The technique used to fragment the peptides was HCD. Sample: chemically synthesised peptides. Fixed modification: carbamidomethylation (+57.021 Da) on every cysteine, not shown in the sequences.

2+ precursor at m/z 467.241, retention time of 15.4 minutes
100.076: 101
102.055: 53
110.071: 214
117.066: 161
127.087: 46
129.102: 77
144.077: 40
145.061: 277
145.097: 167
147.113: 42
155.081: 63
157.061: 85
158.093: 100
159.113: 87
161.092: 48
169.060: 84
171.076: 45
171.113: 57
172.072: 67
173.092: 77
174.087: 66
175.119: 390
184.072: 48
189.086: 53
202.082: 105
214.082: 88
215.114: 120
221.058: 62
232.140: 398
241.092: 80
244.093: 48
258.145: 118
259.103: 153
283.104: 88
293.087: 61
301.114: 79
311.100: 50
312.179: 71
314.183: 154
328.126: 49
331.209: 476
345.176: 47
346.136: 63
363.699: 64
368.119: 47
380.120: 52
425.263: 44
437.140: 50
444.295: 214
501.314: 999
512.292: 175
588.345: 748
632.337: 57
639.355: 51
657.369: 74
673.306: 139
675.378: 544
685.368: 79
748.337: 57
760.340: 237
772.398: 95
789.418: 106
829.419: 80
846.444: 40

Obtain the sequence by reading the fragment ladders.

The precursor m/z of 467.241 at charge 2+ translates to a neutral mass of 932.467 Da.

y series read C-terminus first; origin at water plus a proton (19.018):
y1 175.119: +156.101 = R
y2 232.140: +57.021 = G
y3 331.209: +99.069 = V
y4 444.295: +113.086 = L/I
y5 501.314: +57.019 = G
y6 588.345: +87.031 = S
y7 675.378: +87.033 = S
y8 789.418: +114.040 = N
y9 846.444: +57.026 = G
The last y ion falls 87.03 short of MH+, which corresponds to S

Take a proton (1.007) as the start and read the b series from the N-terminus:
b2 145.061: +144.054 = a mass that would fit G + S
b3 259.103: +114.042 = N
b4 346.136: +87.033 = S

We match the spectrum to SGNSSGIVGR, calculated mass 932.468 Da. Caveat: nothing in these steps tells L from I.

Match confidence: 0.99
Identified fragments:
117.066 → a2
144.077 → internal GN-CO
145.061 → b2
158.093 → y1-NH3
171.113 → internal GI
172.072 → internal GN
174.087 → internal NS-CO
175.119 → y1
184.072 → internal NS-H2O
202.082 → internal NS
215.114 → y2-NH3
232.140 → y2
241.092 → b3-H2O
258.145 → internal SGI
259.103 → b3
314.183 → y3-NH3
328.126 → b4-H2O
331.209 → y3
345.176 → internal SSGI
346.136 → b4
444.295 → y4
501.314 → y5
588.345 → y6
657.369 → y7-H2O
675.378 → y7
772.398 → y8-NH3
789.418 → y8
829.419 → y9-NH3
846.444 → y9